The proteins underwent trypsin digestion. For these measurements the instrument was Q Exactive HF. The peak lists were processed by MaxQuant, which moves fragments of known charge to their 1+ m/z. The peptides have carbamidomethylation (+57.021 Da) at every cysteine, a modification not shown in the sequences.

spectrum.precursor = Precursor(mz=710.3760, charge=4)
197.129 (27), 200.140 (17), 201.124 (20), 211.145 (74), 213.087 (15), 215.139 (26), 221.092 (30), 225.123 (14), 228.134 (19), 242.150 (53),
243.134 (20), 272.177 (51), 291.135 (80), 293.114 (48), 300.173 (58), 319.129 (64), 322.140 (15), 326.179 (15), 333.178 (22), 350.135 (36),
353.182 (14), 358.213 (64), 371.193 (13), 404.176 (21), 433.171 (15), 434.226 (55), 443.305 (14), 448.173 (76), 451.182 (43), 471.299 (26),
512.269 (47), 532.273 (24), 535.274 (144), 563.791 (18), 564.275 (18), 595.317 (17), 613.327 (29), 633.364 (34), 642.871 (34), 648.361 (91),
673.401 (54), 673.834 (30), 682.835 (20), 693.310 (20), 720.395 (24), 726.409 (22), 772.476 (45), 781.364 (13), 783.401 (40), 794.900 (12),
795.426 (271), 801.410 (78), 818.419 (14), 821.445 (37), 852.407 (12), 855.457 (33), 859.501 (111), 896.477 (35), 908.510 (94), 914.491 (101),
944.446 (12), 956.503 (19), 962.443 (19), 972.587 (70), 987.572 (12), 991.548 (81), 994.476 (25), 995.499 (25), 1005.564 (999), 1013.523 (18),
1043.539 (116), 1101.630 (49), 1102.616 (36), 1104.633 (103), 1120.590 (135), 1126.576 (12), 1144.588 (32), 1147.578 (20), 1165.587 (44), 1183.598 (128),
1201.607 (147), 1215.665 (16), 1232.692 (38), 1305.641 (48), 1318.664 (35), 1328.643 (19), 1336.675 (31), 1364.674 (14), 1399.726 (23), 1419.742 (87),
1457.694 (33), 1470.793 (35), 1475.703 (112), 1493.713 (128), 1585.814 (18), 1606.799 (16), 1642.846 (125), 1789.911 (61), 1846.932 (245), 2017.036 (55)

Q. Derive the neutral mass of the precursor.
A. Taking the proton mass 1.00728 off the m/z and then multiplying by 4 gives 2837.475 Da.

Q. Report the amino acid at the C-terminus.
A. Lysine, i.e. K.

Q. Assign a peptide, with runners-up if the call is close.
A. {"STGGTKPATLETGYEIQVPLFITTGEK": "near certain, 99%"}

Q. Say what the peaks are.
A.
197.129: int(VP)
200.140: int(QV-CO)
211.145: int(PL)
215.139: int(TL)
221.092: int(GY)
225.123: int(LE-H2O)
228.134: int(QV)
242.150: int(IQ)
243.134: int(LE)
293.114: int(YE)
322.140: int(TGY)
333.178: y3
350.135: int(GYE)
353.182: int(EIQ-H2O)
358.213: int(PLF)
371.193: int(EIQ)
404.176: b5
434.226: y4
451.182: int(ETGY)
471.299: int(PLFI)
512.269: int(PATLE)
532.273: b6
535.274: y5
563.791: b12-H2O++
648.361: y6
673.834: b14-H2O++
682.835: b14++
783.401: b9-H2O
794.900: b16-H2O++
795.426: y7
801.410: b9
908.510: y8
914.491: b10
1005.564: y9
1013.523: b20-H2O++
1043.539: b11
1104.633: y10
1126.576: b12-H2O
1144.588: b12
1183.598: b13-H2O
1201.607: b13
1215.665: y11-NH3
1232.692: y11
1336.675: a14
1364.674: b14
1419.742: parent++
1475.703: b15-H2O
1493.713: b15
1606.799: b16

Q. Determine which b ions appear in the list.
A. b5, b6, b9, b10, b11, b12, b13, b14, b15 and b16.

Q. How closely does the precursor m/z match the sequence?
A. The expected m/z is 710.3747, making the error +1.8 ppm.

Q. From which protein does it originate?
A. Elongation factor P (efp, A0ABY3ZBT2), residues 146 to 172.

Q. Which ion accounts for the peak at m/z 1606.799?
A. The peak at m/z 1606.799 is b16: the first 16 residues (STGGTKPATLETGYEI), charge 1+.